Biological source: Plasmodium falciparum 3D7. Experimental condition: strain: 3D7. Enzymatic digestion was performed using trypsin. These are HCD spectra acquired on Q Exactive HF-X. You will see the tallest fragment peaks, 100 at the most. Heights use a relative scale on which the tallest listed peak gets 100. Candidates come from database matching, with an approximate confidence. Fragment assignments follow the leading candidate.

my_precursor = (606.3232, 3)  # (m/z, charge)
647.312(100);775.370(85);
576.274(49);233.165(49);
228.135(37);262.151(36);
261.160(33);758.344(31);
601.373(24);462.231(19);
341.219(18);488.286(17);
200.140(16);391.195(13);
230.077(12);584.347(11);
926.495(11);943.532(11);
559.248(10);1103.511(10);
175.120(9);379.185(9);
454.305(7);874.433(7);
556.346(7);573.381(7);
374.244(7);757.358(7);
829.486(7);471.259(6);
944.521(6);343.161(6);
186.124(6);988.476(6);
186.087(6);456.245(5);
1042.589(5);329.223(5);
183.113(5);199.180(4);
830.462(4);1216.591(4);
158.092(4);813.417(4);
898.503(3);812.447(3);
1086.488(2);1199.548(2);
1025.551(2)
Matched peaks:
mz,ion
175.12,y1
262.15,y2
391.20,y3
462.23,y4
576.27,y5
647.31,y6
775.37,y7
874.43,y8
988.48,y9
1103.51,y10
1216.59,y11
261.16,b2
374.24,b3
488.29,b4
601.37,b5
829.49,b7
943.53,b8
1042.59,b9
158.09,y1-17
559.25,y5-17
757.36,y7-18
758.34,y7-17
379.19,y7-18^2
1086.49,y10-17
471.26,b4-17
584.35,b5-17
812.45,b7-17
926.50,b8-17
233.17,a2
573.38,a5
186.09,int(AN)
200.14,int(LN-28)
228.14,int(LN)
230.08,int(DN)
341.22,int(LLN)
343.16,int(LDN)
454.31,int(LLNI)
456.25,int(NILD)
Top hit: FLLNILDNVQANAESR
Conf.: 0.99
Chemical formula: C79H129N23O26
Calculated mass: 1815.9479 Da
Error: -0.1 ppm
Explained intensity: 94%
Backbone bonds with an ion: 14 of 15
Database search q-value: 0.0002
Organism: Plasmodium falciparum
Order not fixed by the main ion series: F1-L2